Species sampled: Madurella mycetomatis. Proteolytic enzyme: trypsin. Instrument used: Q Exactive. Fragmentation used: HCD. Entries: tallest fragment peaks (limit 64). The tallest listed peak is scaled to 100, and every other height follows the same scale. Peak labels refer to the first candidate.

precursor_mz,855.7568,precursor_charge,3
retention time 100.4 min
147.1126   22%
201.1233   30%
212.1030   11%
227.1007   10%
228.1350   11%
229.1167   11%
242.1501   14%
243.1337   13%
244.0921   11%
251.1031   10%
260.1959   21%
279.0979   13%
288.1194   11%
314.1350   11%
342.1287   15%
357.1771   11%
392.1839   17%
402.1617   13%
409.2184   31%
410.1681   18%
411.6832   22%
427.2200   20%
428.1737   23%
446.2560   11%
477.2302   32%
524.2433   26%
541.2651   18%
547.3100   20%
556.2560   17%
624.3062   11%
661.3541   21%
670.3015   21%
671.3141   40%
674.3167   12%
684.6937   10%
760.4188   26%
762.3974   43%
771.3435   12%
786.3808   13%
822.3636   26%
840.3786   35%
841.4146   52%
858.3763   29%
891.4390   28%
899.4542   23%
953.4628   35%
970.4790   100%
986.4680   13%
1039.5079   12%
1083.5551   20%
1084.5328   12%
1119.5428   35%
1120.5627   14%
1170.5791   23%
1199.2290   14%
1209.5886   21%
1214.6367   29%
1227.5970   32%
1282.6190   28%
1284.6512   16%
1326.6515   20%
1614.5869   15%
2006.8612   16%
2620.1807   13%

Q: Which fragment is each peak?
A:
- y1, 147.1126
- y2, 260.1959
- y4, 446.2560
- y5, 547.3100
- y6, 661.3541
- y7, 762.3974
- y8, 891.4390
- y10, 1119.5428
- y11, 1282.6190
- b2, 212.1030
- b4, 428.1737
- b5, 541.2651
- b6, 670.3015
- b7, 771.3435
- b8, 858.3763
- b12, 1170.5791
- b4-H2O, 410.1681
- b5-NH3, 524.2433
- b8-H2O, 840.3786
- b9-H2O, 953.4628
- int IAG, 242.1501
- int TAD, 288.1194
- int PSE, 314.1350
- int LYD, 392.1839
- int NTAD, 402.1617
- int PSEL, 427.2200
- int PSELE, 556.2560

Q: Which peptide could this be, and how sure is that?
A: NPSELETSIAGALYDLETNTADLK, confident